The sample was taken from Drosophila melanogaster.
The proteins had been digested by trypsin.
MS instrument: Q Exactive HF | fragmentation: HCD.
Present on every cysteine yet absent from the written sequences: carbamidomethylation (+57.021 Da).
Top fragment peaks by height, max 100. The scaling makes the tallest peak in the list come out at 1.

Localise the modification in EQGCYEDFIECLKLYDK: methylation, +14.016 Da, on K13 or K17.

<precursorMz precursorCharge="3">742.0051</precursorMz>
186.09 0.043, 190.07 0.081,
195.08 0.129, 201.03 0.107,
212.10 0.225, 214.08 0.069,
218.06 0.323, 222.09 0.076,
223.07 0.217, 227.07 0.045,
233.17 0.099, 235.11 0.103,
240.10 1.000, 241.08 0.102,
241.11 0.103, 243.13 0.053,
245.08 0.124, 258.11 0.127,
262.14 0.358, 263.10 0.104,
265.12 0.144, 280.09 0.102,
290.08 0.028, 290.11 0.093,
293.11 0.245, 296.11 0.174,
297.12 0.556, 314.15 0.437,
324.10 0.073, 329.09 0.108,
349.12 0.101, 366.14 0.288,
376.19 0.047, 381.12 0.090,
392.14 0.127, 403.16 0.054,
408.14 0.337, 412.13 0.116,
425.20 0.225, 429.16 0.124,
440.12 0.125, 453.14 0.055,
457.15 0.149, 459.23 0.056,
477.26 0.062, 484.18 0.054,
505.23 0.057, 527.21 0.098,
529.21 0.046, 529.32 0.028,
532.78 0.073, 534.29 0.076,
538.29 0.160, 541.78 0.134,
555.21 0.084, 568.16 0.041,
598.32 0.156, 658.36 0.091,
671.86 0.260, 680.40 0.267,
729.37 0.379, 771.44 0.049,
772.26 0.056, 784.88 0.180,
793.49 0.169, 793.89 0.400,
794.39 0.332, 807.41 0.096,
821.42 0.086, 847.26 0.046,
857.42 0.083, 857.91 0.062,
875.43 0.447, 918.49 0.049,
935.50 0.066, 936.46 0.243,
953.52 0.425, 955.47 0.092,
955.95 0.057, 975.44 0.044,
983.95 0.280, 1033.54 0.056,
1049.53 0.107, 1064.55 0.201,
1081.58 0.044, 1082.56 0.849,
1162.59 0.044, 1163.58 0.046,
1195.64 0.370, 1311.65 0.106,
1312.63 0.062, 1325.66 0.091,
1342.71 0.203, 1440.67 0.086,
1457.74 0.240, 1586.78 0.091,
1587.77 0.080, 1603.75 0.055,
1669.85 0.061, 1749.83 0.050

There is a fit between y2 at 262.14, y3 at 425.20 and y4 at 538.29 and K13, and none between y2 at 262.14, y3 at 425.20 and y4 at 538.29 and K17. The peptide is EQGCYEDFIECLK[Methyl]LYDK; the site is K13.

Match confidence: 90%
Fragment annotation: 262.14 -> y2 | 425.20 -> y3 | 538.29 -> y4 | 680.40 -> y5 | 793.49 -> y6 | 953.52 -> y7 | 1082.56 -> y8 | 541.78 -> y8++ | 1195.64 -> y9 | 598.32 -> y9++ | 1342.71 -> y10 | 671.86 -> y10++ | 1457.74 -> y11 | 729.37 -> y11++ | 1586.78 -> y12 | 793.89 -> y12++ | 875.43 -> y13++ | 983.95 -> y15++ | 258.11 -> b2 | 935.50 -> y7-H2O | 1064.55 -> y8-H2O | 532.78 -> y8-H2O++ | 784.88 -> y12-H2O++ | 975.44 -> y15-NH3++ | 240.10 -> b2-H2O | 297.12 -> b3-H2O | 457.15 -> b4-H2O | 186.09 -> internal-QG | 190.07 -> internal-GC-CO | 218.06 -> internal-GC | 227.07 -> internal-ED-H2O | 235.11 -> internal-DF-CO | 243.13 -> internal-IE | 245.08 -> internal-ED | 263.10 -> internal-DF | 265.12 -> internal-YE-CO | 290.08 -> internal-EC | 293.11 -> internal-YE | 296.11 -> internal-CY-CO | 324.10 -> internal-CY | 376.19 -> internal-DFI | 381.12 -> internal-GCY | 403.16 -> internal-IEC | 408.14 -> internal-YED | 453.14 -> internal-CYE | 505.23 -> internal-EDFI | 529.32 -> internal-CLK[Methyl]L | 534.29 -> internal-K[Methyl]LYD | 555.21 -> internal-YEDF